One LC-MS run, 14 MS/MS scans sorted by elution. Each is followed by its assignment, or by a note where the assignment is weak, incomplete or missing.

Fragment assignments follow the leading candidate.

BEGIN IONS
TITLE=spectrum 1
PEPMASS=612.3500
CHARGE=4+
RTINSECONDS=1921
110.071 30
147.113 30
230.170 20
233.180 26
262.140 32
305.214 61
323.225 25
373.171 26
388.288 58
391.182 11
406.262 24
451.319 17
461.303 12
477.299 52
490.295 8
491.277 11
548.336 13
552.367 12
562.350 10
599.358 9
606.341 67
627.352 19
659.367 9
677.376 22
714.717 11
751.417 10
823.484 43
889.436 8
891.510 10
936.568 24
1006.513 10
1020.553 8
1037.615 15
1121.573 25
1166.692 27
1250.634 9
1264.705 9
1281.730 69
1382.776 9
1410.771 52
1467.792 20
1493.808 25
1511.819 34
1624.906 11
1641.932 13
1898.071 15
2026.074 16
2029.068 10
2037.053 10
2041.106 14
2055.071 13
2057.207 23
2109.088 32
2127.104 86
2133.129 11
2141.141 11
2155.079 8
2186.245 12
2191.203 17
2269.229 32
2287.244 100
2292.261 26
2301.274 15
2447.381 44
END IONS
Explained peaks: 891.510: y7, 1020.553: y15^2, 406.262: b1 +[+304.2071]-T, 606.341: b3 +EA, 1166.692: b5 +K[+304.2071]Q, 1382.776: b7 +SE, 305.214: cleaved tag
Proposed peptide: [+304.2071]-TEAK[+304.2071]QSETARALVNYR picked at isotope +1
Assignment confidence: less likely
Close rivals: [+304.2071]-TDPSSADK[+304.2071]TLLEEK[+304.2071] - less likely
The evidence is split between these peptides.
Observed mass: 2445.371 Da (M+1 peak)

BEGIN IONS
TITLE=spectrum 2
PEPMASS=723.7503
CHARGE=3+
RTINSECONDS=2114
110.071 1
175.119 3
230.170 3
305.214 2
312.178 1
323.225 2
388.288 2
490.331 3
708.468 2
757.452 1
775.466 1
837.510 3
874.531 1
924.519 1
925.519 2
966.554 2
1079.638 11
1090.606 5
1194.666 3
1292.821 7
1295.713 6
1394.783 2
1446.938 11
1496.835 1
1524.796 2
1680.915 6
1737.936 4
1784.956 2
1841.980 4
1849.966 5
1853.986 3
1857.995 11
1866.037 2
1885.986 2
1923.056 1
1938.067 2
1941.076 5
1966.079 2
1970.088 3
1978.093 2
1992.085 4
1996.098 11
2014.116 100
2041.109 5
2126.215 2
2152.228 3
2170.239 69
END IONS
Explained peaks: 175.119: y1 +R, 708.468: y3 +TK[+304.2071], 837.510: y4 +E, 966.554: y5 +E, 1079.638: y6 +L, 1194.666: y7 +D, 1295.713: y8 +T, 1394.783: y9 +V, 490.331: b2 +K[+304.2071]G, 775.466: b5 +PST, 874.531: b6 +V, 1090.606: b8 +TD, 757.452: b5-H2O, 1978.093: b13-NH3, 305.214: cleaved tag
Proposed peptide: K[+304.2071]GPSTVTDLEETK[+304.2071]R
Assignment confidence: more likely than not
Close rivals: [+304.2071]-KGPSTVTDLEETK[+304.2071]R - less likely
Same sequence; the site is what is uncertain.
Protein match: AP-2 complex subunit alpha-2 (Ap2a2, P18484) | Protein's organism: Rattus norvegicus | Observed mass: 2168.229 Da

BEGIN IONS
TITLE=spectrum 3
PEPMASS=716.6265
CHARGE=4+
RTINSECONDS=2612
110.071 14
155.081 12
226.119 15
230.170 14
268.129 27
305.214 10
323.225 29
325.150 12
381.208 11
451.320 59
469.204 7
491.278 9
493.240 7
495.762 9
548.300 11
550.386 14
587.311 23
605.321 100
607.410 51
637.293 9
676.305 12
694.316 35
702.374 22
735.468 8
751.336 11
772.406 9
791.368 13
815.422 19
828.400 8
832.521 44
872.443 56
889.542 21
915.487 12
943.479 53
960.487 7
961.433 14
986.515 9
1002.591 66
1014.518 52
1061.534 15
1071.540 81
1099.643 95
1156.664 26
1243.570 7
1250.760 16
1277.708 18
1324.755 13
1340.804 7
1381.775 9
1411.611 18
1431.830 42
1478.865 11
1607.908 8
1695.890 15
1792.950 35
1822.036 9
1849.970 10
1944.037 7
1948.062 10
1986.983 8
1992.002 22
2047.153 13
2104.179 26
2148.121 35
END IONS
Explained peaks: 451.320: y1 +K[+304.2071], 550.386: y2 +V, 607.410: y3 +G, 735.468: y4 +Q, 832.521: y5 +P, 889.542: y6 +G, 1002.591: y7 +P[+15.9949], 1099.643: y8 +P, 1156.664: y9 +G, 1324.755: y11 +PA, 1381.775: y12 +G, 1695.890: y16, 1792.950: y17 +P, 1849.970: y18 +G, 491.278: b2 +[+304.2071]-GE, 548.300: b3 +G, 605.321: b4 +G, 702.374: b5 +P, 815.422: b6 +P[+15.9949], 872.443: b7 +G, 943.479: b8 +A, 1014.518: b9 +A, 1071.540: b10 +G, 587.311: b4-H2O, 915.487: a8, 155.081: internal GP, 226.119: internal PQ, 268.129: internal GPP[+15.9949], 325.150: internal GGPP[+15.9949], 469.204: internal PP[+15.9949]GGSG, 493.240: internal PP[+15.9949]GPQ, 305.214: cleaved tag
Proposed peptide: [+304.2071]-GEGGPP[+15.9949]GAAGPP[+15.9949]GGSGPAGPP[+15.9949]GPQGVK[+304.2071]
Assignment confidence: more likely than not
Observed mass: 2862.477 Da

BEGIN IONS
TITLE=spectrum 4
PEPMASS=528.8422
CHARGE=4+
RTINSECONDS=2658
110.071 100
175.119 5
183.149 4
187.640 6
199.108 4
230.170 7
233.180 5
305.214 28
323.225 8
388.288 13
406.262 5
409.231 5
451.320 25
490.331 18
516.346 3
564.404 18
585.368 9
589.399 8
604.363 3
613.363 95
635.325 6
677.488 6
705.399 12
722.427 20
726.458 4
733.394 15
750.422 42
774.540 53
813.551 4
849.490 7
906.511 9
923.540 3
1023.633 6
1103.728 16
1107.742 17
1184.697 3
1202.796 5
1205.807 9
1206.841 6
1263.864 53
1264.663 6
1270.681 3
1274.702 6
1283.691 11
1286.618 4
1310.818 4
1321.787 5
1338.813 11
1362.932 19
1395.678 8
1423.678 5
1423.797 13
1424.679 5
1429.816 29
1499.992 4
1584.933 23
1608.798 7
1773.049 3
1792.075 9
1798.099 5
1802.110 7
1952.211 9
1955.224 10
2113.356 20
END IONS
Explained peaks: 451.320: y1 +K[+304.2071], 564.404: y2 +L, 677.488: y3 +L, 774.540: y4 +P, 1206.841: y5 +K[+304.2071], 1263.864: y6 +G, 1362.932: y7 +V, 1499.992: y8 +H, 613.363: b3 +[+304.2071]-PPN, 750.422: b4 +H, 849.490: b5 +V, 906.511: b6 +G, 1338.813: b7 +K[+304.2071], 733.394: b4-NH3, 1321.787: b7-NH3, 585.368: a3, 722.427: a4, 1310.818: a7, 490.331: internal GK[+304.2071], 589.399: internal VGK[+304.2071], 726.458: internal HVGK[+304.2071], 110.071: immonium H, 305.214: cleaved tag
Proposed peptide: [+304.2071]-PPNHVGK[+304.2071]PLLK[+304.2071]
Assignment confidence: almost certain
Modified residues: a TMTpro tag on the N-terminus, a TMTpro tag on K7 and a TMTpro tag on K11 | Error: -0.2 ppm | Protein match: Protein FAM98A (Fam98a, Q5FWT1) | Protein's organism: Rattus norvegicus | Observed mass: 2111.340 Da | Order taken from the database: P1-N3

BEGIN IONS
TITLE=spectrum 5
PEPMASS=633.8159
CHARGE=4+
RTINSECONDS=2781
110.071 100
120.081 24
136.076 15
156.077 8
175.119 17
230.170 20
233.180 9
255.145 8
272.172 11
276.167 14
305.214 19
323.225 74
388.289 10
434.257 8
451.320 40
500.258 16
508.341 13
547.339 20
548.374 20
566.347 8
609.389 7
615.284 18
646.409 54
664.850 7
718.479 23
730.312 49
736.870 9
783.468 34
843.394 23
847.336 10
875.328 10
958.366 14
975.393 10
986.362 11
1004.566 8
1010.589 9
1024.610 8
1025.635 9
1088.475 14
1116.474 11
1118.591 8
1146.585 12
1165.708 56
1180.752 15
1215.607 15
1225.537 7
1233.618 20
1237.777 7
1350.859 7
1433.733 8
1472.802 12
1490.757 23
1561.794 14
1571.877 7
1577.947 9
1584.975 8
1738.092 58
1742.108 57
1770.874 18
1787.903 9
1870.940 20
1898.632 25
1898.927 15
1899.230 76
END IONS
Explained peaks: 175.119: y1 +R, 272.172: y2 +P, 500.258: y4 +NN, 615.284: y5 +D, 730.312: y6 +D, 843.394: y7 +I, 1146.585: b7, 1233.618: b8 +S, 1433.733: b10 +LS, 1490.757: b11 +G, 1561.794: b12 +A, 255.145: y2-NH3, 1215.607: b8-H2O, 664.850: b9-H2O^2, 736.870: b11-H2O^2, 1118.591: a7, 110.071: immonium H, 120.081: immonium F, 305.214: cleaved tag
Proposed peptide: [+304.2071]-N[+0.9840]LHQSNFSLSGAQIDDNNPR
Assignment confidence: about even
Close rivals: [+304.2071]-NLHQSN[+0.9840]FSLSGAQIDDNNPR - about even; [+304.2071]-NLHQ[+0.9840]SNFSLSGAQIDDNNPR - less likely
Same sequence; the site is what is uncertain.
Protein match: Dihydropyrimidinase-related protein 1 (Crmp1, Q62950) | Protein's organism: Rattus norvegicus | Observed mass: 2531.234 Da

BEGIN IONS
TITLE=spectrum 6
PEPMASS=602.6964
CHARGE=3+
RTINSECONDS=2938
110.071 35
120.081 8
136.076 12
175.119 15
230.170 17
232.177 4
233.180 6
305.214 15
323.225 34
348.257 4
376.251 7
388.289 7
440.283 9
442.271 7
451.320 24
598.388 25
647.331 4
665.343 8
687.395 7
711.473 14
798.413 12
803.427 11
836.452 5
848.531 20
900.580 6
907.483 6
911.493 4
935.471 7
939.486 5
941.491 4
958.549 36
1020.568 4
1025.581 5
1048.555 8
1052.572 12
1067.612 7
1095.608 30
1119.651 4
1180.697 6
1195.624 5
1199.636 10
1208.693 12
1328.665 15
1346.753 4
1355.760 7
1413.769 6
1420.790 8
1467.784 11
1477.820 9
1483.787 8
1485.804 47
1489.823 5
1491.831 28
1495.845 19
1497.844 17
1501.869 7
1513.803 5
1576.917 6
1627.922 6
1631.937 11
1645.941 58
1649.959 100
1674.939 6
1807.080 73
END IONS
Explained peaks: -
Proposed peptide: unassigned
Observed mass: 1805.067 Da

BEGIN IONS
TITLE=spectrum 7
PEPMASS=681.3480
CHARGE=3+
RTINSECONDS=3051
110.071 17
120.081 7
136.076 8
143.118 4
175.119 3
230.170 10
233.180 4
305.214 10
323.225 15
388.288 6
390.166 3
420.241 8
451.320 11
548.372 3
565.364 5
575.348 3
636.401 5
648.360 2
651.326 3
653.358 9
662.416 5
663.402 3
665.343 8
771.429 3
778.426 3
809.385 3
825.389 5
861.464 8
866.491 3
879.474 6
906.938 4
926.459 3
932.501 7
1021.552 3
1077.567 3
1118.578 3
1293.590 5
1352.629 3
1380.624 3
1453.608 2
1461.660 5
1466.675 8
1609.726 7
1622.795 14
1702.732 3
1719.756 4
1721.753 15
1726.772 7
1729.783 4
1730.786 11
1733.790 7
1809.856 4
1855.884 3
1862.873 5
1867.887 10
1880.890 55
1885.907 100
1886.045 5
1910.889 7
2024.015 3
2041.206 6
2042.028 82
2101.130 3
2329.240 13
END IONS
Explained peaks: 451.320: y1 +K[+304.2071], 565.364: y3 +GG, 662.416: y4 +P, 1118.578: y8, 1622.795: y14, 420.241: b1 +[+304.2071]-D, 651.326: b4 +SGS, 825.389: b6 +SS, 1293.590: b10, 1380.624: b11 +S, 1352.629: a11, 2042.028: p, 120.081: immonium F, 305.214: cleaved tag
Proposed peptide: [+304.2071]-DSGSSSVFAESPGGK[+304.2071] plus a sodium ion in place of a proton (+21.982 Da), site not determined
Assignment confidence: about even
Observed mass: 2041.022 Da

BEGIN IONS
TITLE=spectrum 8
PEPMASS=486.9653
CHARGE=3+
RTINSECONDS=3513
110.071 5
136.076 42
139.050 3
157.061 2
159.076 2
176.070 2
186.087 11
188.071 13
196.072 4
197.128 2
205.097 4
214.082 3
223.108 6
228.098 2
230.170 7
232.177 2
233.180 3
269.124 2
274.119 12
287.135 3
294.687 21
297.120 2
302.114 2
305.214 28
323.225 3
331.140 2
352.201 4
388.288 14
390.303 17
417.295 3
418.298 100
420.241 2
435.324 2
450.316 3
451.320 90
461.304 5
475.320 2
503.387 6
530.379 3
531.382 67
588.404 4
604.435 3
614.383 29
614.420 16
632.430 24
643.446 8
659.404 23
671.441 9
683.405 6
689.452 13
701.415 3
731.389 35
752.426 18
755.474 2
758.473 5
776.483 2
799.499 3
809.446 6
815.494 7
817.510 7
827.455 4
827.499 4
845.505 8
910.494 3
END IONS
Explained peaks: 451.320: y1 +K[+304.2071], 614.383: y2 +Y, 683.405: y3 +S[-18.0106], 827.455: y5 +GS, 418.298: b1 +[+304.2071]-L, 531.382: b2 +L, 632.430: b3 +T, 689.452: b4 +G, 776.483: b5 +S, 845.505: b6 +S[-18.0106], 752.426: y4-H2O, 809.446: y5-H2O, 910.494: y6-H2O, 614.420: b3-H2O, 671.441: b4-H2O, 758.473: b5-H2O, 827.499: b6-H2O, 390.303: a1, 503.387: a2, 604.435: a3, 817.510: a6, 139.050: internal SS[-18.0106]-H2O, 157.061: internal SS[-18.0106], 159.076: internal TG, 196.072: internal GSS[-18.0106]-H2O, 214.082: internal GSS[-18.0106], 136.076: immonium Y, 305.214: cleaved tag
Proposed peptide: [+304.2071]-LLTGSS[-18.0106]YK[+304.2071]
Assignment confidence: more likely than not
Close rivals: [+304.2071]-LLTGS[-18.0106]SYK[+304.2071] - less likely
Same sequence; the site is what is uncertain.
Observed mass: 1457.874 Da

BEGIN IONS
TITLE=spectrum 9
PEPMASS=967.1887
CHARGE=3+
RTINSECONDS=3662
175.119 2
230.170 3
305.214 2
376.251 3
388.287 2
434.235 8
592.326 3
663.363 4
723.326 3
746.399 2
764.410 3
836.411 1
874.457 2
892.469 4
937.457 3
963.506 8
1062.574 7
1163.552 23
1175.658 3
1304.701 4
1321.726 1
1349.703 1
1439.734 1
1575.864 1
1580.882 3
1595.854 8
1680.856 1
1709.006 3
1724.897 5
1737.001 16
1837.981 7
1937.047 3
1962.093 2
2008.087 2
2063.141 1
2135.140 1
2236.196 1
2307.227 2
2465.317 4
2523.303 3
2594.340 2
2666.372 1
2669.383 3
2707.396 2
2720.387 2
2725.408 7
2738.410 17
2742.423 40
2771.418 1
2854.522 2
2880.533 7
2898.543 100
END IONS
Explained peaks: 175.119: y1 +R, 434.235: y4 +AST, 723.326: y7 +SSD, 836.411: y8 +L, 937.457: y9 +T, 1163.552: y11 +PE, 1595.854: y12 +K[+304.2071], 1724.897: y13 +E, 1837.981: y14 +L, 1937.047: y15 +V, 2008.087: y16 +A, 376.251: b1 +[+304.2071]-A, 592.326: b3 +SE, 663.363: b4 +A, 764.410: b5 +T, 892.469: b6 +Q, 963.506: b7 +A, 1062.574: b8 +V, 1175.658: b9 +L, 1304.701: b10 +E, 1737.001: b11 +K[+304.2071], 746.399: b5-H2O, 874.457: b6-H2O, 1709.006: a11, 305.214: cleaved tag
Proposed peptide: [+304.2071]-ASEATQAVLEK[+304.2071]PETLSSDASTR
Assignment confidence: almost certain
Modified residues: a TMTpro tag on the N-terminus and a TMTpro tag on K11 | Error: +0.4 ppm | Protein match: Very long-chain specific acyl-CoA dehydrogenase, mitochondrial (Acadvl, P45953) | Protein's organism: Rattus norvegicus | Observed mass: 2898.544 Da | Order taken from the database: S2-E3, P12-E13, S16-D18, A19-T21

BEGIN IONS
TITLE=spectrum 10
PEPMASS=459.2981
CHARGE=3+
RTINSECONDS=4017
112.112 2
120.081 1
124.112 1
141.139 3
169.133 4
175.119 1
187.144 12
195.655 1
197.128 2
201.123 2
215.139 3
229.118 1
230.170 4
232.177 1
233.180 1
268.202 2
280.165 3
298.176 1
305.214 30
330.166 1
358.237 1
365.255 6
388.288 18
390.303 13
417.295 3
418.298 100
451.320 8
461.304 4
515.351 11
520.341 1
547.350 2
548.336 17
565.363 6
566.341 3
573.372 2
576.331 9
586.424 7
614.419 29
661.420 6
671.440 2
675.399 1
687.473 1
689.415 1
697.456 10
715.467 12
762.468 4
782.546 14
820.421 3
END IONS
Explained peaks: 451.320: y1 +K[+304.2071], 548.336: y2 +N[-17.0265], 661.420: y3 +I, 762.468: y4 +T, 418.298: b1 +[+304.2071]-L, 515.351: b2 +P, 614.419: b3 +V, 715.467: b4 +T, 697.456: b4-H2O, 390.303: a1, 586.424: a3, 687.473: a4, 169.133: internal PV-CO, 187.144: internal TI-CO, 197.128: internal PV, 201.123: internal VT, 215.139: internal TI, 280.165: internal PVT-H2O, 298.176: internal PVT, 305.214: cleaved tag
Proposed peptide: [+304.2071]-LPVTIN[-17.0265]K[+304.2071]
Assignment confidence: about even
Observed mass: 1374.872 Da

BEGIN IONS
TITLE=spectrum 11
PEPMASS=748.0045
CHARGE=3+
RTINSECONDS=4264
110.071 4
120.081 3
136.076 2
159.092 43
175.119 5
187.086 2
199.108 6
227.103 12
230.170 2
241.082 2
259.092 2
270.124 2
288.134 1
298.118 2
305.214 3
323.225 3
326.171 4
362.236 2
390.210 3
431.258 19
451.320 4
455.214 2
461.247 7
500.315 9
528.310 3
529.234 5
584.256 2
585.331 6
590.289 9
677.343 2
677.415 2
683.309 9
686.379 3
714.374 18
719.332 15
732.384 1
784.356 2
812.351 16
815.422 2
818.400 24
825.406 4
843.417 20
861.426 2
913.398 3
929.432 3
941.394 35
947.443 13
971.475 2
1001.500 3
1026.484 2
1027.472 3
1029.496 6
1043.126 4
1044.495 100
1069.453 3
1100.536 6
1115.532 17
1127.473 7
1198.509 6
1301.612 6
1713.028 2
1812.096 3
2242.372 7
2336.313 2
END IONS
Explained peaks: 175.119: y1 +R, 390.210: y3 +SQ, 461.247: y4 +A, 590.289: y5 +E, 719.332: y6 +E, 818.400: y7 +V, 947.443: y8 +E, 1044.495: y9 +P, 1115.532: y10 +A, 1301.612: y11 +W, 362.236: b1 +[+304.2071]-G, 529.234: b2 +S[+79.9663], 683.309: b4 +PG, 812.351: b5 +E, 941.394: b6 +E, 1127.473: b7 +W, 1198.509: b8 +A, 929.432: y8-H2O, 1026.484: y9-H2O, 1027.472: y9-NH3, 431.258: b2-H3PO4, 528.310: b3-H3PO4, 585.331: b4-H3PO4, 714.374: b5-H3PO4, 843.417: b6-H3PO4, 1029.496: b7-H3PO4, 1100.536: b8-H3PO4, 784.356: a5, 913.398: a6, 199.108: internal PE-CO, 227.103: internal PE, 241.082: internal EE-H2O, 259.092: internal EE, 326.171: internal PEV, 455.214: internal PEVE, 584.256: internal PEVEE, 159.092: immonium W, 305.214: cleaved tag
Proposed peptide: [+304.2071]-GS[+79.9663]PGEEWAPEVEEASQR
Assignment confidence: almost certain
Modified residues: a TMTpro tag on the N-terminus and phosphorylation on S2 | Error: +0.2 ppm | Observed mass: 2240.992 Da | Order taken from the database: P3-G4, S15-Q16

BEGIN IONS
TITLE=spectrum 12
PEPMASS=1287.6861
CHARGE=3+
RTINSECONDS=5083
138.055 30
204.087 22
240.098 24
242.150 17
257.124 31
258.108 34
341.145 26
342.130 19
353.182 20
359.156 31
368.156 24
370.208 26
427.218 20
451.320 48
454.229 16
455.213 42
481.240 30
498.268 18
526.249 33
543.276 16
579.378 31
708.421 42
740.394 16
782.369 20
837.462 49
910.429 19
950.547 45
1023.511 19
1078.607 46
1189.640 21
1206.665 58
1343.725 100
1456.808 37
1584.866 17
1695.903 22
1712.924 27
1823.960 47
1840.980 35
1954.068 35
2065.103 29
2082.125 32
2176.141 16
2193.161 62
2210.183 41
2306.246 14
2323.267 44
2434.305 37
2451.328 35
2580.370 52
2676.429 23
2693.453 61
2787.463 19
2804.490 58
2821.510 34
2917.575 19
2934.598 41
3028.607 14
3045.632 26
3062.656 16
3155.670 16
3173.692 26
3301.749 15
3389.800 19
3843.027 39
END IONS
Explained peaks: 451.320: y1 +K[+304.2071], 579.378: y2 +Q, 708.421: y3 +E, 837.462: y4 +E, 950.547: y5 +L, 1078.607: y6 +Q, 1206.665: y7 +Q, 1343.725: y8 +H, 1456.808: y9 +L, 1584.866: y10 +Q, 1712.924: y11 +Q, 1840.980: y12 +Q, 1954.068: y13 +L, 2082.125: y14 +Q, 2210.183: y15 +Q, 2323.267: y16 +I, 2451.328: y17 +Q, 2580.370: y18 +E, 2693.453: y19 +L, 2821.510: y20 +Q, 2934.598: y21 +L, 3062.656: y22 +Q, 3389.800: y25 +AQQ, 258.108: b2 +QE, 359.156: b3 +T, 543.276: b5 +LA, 1189.640: y7-NH3, 1695.903: y11-NH3, 1823.960: y12-NH3, 2065.103: y14-NH3, 2193.161: y15-NH3, 2306.246: y16-NH3, 2434.305: y17-NH3, 2676.429: y19-NH3, 2804.490: y20-NH3, 2917.575: y21-NH3, 3045.632: y22-NH3, 3173.692: y23-NH3, 3301.749: y24-NH3, 240.098: b2-H2O, 341.145: b3-H2O, 342.130: b3-NH3, 454.229: b4-H2O, 455.213: b4-NH3, 526.249: b5-NH3, 782.369: b7-NH3, 910.429: b8-NH3, 1023.511: b9-NH3, 242.150: internal QL, 257.124: internal QQ, 370.208: internal QQL, 498.268: internal QQQL
Proposed peptide: QETLAQQQLQLEQIQQLQQQLHQQLEEQK[+304.2071]
Assignment confidence: almost certain
Modified residues: a TMTpro tag on K29 | Error: +0.3 ppm | Protein match: Protein piccolo (Pclo, Q9JKS6) | Protein's organism: Rattus norvegicus | Observed mass: 3860.036 Da | Order taken from the database: Q1-E2

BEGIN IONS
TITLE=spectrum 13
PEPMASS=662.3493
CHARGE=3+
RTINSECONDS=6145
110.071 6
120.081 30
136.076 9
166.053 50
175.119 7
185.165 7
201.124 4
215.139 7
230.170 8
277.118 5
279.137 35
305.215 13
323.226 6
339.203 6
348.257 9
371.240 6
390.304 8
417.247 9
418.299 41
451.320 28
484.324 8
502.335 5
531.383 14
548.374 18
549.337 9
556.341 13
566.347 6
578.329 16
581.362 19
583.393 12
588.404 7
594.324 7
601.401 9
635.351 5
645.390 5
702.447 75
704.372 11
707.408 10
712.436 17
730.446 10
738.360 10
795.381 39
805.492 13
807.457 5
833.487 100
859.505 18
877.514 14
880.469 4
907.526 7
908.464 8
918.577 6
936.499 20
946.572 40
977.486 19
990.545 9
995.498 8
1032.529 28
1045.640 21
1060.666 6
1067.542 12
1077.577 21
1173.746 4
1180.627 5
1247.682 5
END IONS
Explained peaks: -
Proposed peptide: not identified
Observed mass: 1984.026 Da

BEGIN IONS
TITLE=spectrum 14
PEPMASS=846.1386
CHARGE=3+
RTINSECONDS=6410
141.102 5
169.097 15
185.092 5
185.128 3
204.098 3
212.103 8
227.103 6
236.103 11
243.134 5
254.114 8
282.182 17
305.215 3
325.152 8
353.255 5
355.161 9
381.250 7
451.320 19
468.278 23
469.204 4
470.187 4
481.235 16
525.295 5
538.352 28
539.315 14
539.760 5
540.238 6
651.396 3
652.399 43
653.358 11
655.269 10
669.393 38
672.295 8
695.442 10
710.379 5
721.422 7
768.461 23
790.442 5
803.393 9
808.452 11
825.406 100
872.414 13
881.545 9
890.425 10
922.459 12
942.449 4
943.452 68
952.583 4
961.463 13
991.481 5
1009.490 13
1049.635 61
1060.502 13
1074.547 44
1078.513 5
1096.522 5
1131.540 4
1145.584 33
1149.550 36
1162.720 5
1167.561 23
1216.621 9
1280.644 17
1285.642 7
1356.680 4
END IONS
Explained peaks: 451.320: y1 +K[+304.2071], 538.352: y2 +S, 669.393: y3 +M, 768.461: y4 +V, 881.545: y5 +L, 952.583: y6 +A, 1049.635: y7 +P, 1162.720: y8 +L, 468.278: b1 +[+304.2071]-Y, 539.315: b2 +A, 652.399: b3 +I, 803.393: b4 +C[+47.9847], 890.425: b5 +S, 961.463: b6 +A, 1074.547: b7 +L, 1145.584: b8 +A, 1216.621: b9 +A, 872.414: b5-H2O, 943.452: b6-H2O, 1285.642: b10-H2O, 1356.680: b11-H2O, 141.102: internal PA-CO, 169.097: internal PA, 185.128: internal AI, 282.182: internal ALP, 381.250: internal PALV, 305.215: cleaved tag
Proposed peptide: [+304.2071]-YAIC[+47.9847]SALAASALPALVMSK[+304.2071]
Assignment confidence: highly likely
Modified residues: a TMTpro tag on the N-terminus, trioxidation on C4 and a TMTpro tag on K19 | Error: +0.1 ppm | Protein match: Large ribosomal subunit protein uL4 (Rpl4, P50878) | Protein's organism: Rattus norvegicus | Observed mass: 2535.394 Da | Order taken from the database: S10-A11

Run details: The sample material stems from Rattus norvegicus. Recorded for this sample: material: hippocampus; time: young adult (8 weeks old at start); tmt mix: ethanol gavage and water gavage rats; fraction: 20. Enzyme: trypsin. Note that the instrument was Q Exactive HF.